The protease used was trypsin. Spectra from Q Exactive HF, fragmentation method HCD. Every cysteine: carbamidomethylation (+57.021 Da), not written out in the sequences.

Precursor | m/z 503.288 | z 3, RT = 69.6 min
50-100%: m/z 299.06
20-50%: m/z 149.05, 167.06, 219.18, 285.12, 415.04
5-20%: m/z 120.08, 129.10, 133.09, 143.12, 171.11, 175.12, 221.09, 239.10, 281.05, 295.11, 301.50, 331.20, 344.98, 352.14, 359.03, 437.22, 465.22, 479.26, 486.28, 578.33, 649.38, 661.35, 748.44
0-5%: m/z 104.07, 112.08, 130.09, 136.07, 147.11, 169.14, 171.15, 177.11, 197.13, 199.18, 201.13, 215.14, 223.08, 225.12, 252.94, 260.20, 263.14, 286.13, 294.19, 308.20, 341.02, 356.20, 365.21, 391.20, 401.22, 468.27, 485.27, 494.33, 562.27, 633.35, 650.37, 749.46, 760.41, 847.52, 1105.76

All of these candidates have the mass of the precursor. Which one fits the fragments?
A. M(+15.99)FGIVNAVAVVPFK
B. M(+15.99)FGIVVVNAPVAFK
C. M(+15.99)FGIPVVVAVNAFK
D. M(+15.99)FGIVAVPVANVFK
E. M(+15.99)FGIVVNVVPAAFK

C
Count of matched b and y ions: 5 for A, 6 for B, 14 for C, 7 for D and 6 for E.

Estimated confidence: 99%
Fragment ions: 120.08 immonium F, 129.10 y1-H2O, 130.09 y1-NH3, 147.11 y1, 294.19 y2, 295.11 b2, 352.14 b3, 365.21 y3, 401.22 b4-CH4SO, 437.22 a4, 465.22 b4, 479.26 y4, 562.27 b5, 578.33 y5, 633.35 a6, 649.38 y6, 661.35 b6, 748.44 y7, 760.41 b7, 847.52 y8